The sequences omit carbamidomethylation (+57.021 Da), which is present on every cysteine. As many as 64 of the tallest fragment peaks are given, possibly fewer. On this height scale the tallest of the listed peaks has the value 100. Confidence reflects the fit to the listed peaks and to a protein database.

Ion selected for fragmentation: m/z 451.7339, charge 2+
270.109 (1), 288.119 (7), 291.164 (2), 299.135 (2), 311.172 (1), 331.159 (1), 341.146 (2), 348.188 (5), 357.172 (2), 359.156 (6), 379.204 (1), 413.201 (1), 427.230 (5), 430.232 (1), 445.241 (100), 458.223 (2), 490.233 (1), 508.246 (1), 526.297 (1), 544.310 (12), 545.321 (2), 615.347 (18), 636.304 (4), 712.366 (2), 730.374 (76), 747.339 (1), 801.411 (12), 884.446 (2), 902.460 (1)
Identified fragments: y5 445.24 | y8 730.37 | y7 615.35 | y6 544.31 | y9 801.41 | b3 288.12 | b4 359.16 | y4 348.19 | y5-H2O 427.23 | y8-H2O 712.37 | int. PGGS 299.14 | b5 458.22 | b4-H2O 341.15 | y3 291.16 | y6-H2O 526.30 | a5 430.23 | y4-NH3 331.16 | p 902.46 | int. VPGG 311.17 | b3-H2O 270.11
First choice: TADAVPGGSK
Match probability: 99%
Calculated monoisotopic mass: 901.4505 Da
Mass error: +3.0 ppm
Share of listed intensity explained: 94%
Backbone bonds with an ion: 7 of 9
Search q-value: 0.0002
Measured neutral mass: 901.453 Da
Residues whose order the peaks leave open: G8-K10

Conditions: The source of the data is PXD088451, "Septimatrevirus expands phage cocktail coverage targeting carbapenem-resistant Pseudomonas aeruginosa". The protease here was trypsin. Instrument of acquisition: timsTOF HT.